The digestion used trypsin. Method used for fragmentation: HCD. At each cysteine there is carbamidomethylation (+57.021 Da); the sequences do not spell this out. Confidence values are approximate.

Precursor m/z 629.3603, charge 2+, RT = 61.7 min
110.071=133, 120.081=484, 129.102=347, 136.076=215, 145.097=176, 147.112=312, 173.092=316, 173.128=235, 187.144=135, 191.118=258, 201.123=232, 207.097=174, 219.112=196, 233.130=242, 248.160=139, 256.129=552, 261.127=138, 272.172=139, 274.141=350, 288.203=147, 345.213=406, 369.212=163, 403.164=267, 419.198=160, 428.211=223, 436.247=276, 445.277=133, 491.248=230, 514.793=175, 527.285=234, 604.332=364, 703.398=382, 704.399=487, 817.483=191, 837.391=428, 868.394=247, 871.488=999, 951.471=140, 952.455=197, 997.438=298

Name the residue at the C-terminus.
It is lysine (K).

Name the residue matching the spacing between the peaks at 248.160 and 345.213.
Gap of 97.053 observed, consistent with residue mass 97.053 for proline (P).

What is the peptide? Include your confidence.
TATLPSTAAVPTK (prob. 0.99)

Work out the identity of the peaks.
129.102: y1-H2O, 145.097: a2, 147.112: y1, 173.092: b2, 248.160: y2, 256.129: b3-H2O, 274.141: b3, 345.213: y3, 369.212: b4-H2O, 428.211: internal PSTAA, 436.247: y9++, 527.285: internal PSTAAV, 871.488: y9